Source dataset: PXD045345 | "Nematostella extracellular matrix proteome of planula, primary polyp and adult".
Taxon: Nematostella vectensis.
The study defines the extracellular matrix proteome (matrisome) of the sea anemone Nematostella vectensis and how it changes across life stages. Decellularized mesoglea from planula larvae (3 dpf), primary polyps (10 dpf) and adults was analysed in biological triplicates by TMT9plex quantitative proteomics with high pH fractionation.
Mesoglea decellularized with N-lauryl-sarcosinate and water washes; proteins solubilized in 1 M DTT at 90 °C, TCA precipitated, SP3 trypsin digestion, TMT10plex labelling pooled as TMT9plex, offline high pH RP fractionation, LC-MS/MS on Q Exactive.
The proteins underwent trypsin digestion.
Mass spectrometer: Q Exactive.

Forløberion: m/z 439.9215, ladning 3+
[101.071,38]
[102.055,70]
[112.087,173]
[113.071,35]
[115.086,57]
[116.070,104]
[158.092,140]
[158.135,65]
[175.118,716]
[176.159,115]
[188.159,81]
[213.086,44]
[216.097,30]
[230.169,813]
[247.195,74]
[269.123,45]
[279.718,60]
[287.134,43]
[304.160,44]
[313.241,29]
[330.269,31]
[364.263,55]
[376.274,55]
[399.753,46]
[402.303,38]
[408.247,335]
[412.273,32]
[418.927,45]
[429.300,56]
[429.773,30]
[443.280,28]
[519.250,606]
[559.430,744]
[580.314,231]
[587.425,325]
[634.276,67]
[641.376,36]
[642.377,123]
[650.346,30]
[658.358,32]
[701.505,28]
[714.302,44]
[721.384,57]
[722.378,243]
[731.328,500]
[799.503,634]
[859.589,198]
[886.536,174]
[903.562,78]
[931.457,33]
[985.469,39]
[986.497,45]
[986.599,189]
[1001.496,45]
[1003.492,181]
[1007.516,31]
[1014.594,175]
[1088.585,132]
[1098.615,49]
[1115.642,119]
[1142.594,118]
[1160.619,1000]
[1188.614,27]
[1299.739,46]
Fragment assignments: 101.071 -> imm. Q, 102.055 -> imm. E, 112.087 -> imm. R-NH3, 158.092 -> y1-NH3, 175.118 -> y1, 213.086 -> int. PD, 216.097 -> int. SQ, 230.169 -> tag ion, 287.134 -> y2-NH3, 304.160 -> y2, 519.250 -> y4, 559.430 -> a1, 587.425 -> b1, 634.276 -> y5, 714.302 -> y6-NH3, 731.328 -> y6, 799.503 -> b3, 886.536 -> b4, 986.599 -> a5, 1014.594 -> b5
Rank 1: [TMT6plex]-K[TMT6plex]PDSQER
Conf.: 99%
Other possibilities: none in contention
PTMs: a TMT 6/10/11-plex tag on the N-terminus and a TMT 6/10/11-plex tag on K1
Calculated monoisotopic mass: 1316.7454 Da
Precursor mass error: -2.1 ppm
Organism: Nematostella vectensis
Observed mass: 1316.743 Da